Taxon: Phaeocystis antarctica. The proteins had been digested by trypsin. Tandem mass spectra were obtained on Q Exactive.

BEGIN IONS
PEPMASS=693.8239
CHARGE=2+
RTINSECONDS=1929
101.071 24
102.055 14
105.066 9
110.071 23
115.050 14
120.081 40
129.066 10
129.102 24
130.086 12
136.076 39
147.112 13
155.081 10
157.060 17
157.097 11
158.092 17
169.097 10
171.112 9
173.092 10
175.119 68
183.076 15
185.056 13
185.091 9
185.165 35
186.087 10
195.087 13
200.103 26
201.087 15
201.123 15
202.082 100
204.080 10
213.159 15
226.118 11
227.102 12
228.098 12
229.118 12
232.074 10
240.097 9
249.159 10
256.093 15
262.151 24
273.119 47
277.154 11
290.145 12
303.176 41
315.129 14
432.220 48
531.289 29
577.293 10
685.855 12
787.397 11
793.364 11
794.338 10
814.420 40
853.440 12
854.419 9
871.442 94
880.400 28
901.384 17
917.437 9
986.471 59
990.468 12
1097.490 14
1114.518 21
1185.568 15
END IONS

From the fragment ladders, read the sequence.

Precursor m/z 693.8239, charge 2+, neutral mass 1385.633 Da.

y series | from C-terminus | start H2O + H+ (19.018):
y1 175.119: +156.101 = R
y2 303.176: +128.057 = Q
y3 432.220: +129.044 = E
y4 531.289: +99.069 = V
y6 814.420: +283.131 = a gap that could be P + W
y7 871.442: +57.022 = G
y8 986.471: +115.029 = D
y9 1114.518: +128.047 = Q
y10 1185.568: +71.050 = A
Beyond the last y ion, up to the whole peptide (MH+): 201.07 = a gap that could be N + S

b ladder, read from the N-terminal end, beginning with a proton (1.007):
b2 202.082: +201.075 = a gap that could be N + S
b3 273.119: +71.037 = A

From these steps alone: [201.075]AQDG[283.131]VEQR.

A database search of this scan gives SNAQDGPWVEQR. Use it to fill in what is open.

201.075: SN, 201.075 by calculation
283.131: PW, 283.132 by calculation
Its calculated mass is 1385.632 Da, and the precursor gives 1385.633.

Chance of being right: 99%
Labelled peaks: {"202.08": "b2", "871.44": "y7", "175.12": "y1", "986.47": "y8", "432.22": "y3", "273.12": "b3", "303.18": "y2", "814.42": "y6", "531.29": "y4", "200.10": "internal-AQ", "101.07": "imm Q", "1114.52": "y9", "158.09": "y1-NH3", "201.12": "internal-VE-CO", "256.09": "b3-NH3", "1185.57": "y10", "315.13": "internal-AQD", "102.06": "imm E", "1097.49": "y9-NH3", "185.06": "b2-NH3", "229.12": "internal-VE", "853.44": "y7-H2O", "155.08": "internal-GP", "186.09": "internal-NA", "854.42": "y7-NH3"}